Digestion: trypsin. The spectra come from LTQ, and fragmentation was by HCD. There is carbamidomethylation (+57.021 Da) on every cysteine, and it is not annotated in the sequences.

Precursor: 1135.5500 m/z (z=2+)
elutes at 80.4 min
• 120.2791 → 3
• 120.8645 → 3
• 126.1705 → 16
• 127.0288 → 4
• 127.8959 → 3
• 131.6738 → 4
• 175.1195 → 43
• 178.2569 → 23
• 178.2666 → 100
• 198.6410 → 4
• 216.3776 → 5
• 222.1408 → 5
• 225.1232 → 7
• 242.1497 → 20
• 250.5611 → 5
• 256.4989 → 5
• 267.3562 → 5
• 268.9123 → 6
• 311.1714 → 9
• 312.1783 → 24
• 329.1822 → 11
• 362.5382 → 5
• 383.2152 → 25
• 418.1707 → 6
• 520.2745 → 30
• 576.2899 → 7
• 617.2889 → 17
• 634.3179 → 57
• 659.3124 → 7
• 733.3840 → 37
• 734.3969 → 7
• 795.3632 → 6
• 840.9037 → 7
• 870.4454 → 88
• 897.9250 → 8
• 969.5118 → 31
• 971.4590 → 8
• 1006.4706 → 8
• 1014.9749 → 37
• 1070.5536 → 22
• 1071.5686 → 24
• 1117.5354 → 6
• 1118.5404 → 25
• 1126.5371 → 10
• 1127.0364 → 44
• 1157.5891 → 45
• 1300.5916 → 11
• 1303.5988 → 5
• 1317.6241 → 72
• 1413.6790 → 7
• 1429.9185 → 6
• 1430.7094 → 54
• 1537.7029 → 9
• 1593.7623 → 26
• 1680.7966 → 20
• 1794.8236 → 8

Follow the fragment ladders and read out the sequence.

The precursor's neutral mass is 2269.085 Da, given m/z 1135.5500 and charge 2+.

The y ions, taken from the C-terminus, build up from water plus a proton (19.018):
y1 175.1195: +156.1017 = R
y2 312.1783: +137.0588 = H
y3 383.2152: +71.0369 = A
y4 520.2745: +137.0593 = H
y5 634.3179: +114.0434 = N
y6 733.3840: +99.0661 = V
y7 870.4454: +137.0614 = H
y8 969.5118: +99.0664 = V
y9 1070.5536: +101.0418 = T
y10 1157.5891: +87.0355 = S
y11 1317.6241: +160.0350 = C(+57.02)
y12 1430.7094: +113.0853 = L/I
y13 1593.7623: +163.0529 = Y
y14 1680.7966: +87.0343 = S
y15 1794.8236: +114.0270 = N
MH+ - last y ion: 475.27 = a gap of unknown composition

b series from the N-terminal end, starting value H+ (1.007):
b2 242.1497: +241.1424 = a gap that fits L/I + Q (order open)
b3 329.1822: +87.0325 = S
b ion 1537.7029: +1208.5207 = a gap of unknown composition

The complement of y 1794.8236 lies 147.09 from b 329.1822: F

The steps fix <gap 241.1424>SFNSYLCSTVHVNHAHR, where a mass stands for residues that they leave open. Read L as L or I.

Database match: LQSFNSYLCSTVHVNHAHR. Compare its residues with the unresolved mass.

LQ accounts for the 241.1424 gap (calc. 241.143).
Peptide mass: 2269.081 Da (calculated).

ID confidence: 99%
Matched peaks:
175.1195: y1
225.1232: b2-17
242.1497: b2
311.1714: b3-18
312.1783: y2
329.1822: b3
383.2152: y3
520.2745: y4
617.2889: y5-17
634.3179: y5
659.3124: y11^2+
733.3840: y6
840.9037: y14^2+
870.4454: y7
897.9250: y15^2+
969.5118: y8
971.4590: y16^2+
1006.4706: y17-17^2+
1014.9749: y17^2+
1070.5536: y9
1126.5371: parent-18^2+
1127.0364: parent-17^2+
1157.5891: y10
1300.5916: y11-17
1317.6241: y11
1413.6790: y12-17
1430.7094: y12
1537.7029: b13
1593.7623: y13
1680.7966: y14
1794.8236: y15